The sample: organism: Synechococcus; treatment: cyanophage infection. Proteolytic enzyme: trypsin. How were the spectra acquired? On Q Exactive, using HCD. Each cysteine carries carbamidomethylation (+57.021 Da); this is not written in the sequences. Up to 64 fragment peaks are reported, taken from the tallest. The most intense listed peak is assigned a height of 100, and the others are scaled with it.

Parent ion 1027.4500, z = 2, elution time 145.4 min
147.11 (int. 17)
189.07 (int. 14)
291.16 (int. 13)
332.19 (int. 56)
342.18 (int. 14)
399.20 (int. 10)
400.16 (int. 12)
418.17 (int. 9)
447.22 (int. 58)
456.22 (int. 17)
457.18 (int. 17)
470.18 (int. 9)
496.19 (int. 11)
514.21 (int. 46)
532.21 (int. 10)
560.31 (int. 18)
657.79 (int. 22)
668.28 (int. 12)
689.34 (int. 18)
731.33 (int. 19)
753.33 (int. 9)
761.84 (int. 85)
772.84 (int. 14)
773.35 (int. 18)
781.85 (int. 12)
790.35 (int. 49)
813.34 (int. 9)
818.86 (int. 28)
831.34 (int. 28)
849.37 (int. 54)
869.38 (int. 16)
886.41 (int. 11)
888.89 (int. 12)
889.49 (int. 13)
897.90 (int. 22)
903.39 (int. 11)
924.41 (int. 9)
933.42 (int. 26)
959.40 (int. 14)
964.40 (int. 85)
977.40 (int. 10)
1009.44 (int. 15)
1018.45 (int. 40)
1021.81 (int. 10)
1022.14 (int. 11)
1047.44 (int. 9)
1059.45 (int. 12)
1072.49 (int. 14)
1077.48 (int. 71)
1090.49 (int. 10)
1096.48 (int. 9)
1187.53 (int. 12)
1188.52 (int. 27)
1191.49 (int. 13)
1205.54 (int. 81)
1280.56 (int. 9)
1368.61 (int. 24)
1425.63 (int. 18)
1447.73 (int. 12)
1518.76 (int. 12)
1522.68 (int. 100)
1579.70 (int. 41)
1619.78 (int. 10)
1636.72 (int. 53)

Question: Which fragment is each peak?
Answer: 147.11 y1 | 332.19 y3 | 447.22 y4 | 560.31 y5 | 689.34 y6 | 964.40 y8 | 1077.48 y9 | 1368.61 y11 | 1425.63 y12 | 1522.68 y13 | 761.84 y13(2+) | 1579.70 y14 | 790.35 y14(2+) | 1636.72 y15 | 818.86 y15(2+) | 869.38 y16(2+) | 897.90 y17(2+) | 933.42 y18(2+) | 189.07 b2 | 418.17 b5 | 532.21 b7 | 977.40 b11 | 1090.49 b12 | 753.33 y13-NH3(2+) | 781.85 y14-NH3(2+) | 888.89 y17-H2O(2+) | 924.41 y18-H2O(2+) | 400.16 b5-H2O | 457.18 b6-H2O | 514.21 b7-H2O | 668.28 b9-H2O | 831.34 b10-H2O | 959.40 b11-H2O | 1072.49 b12-H2O | 1018.45 precursor-H2O(2+)

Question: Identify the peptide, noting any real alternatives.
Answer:
#1 GMAGTGGPGYQIDCEIN[Deamidated]GQK - very high, 99%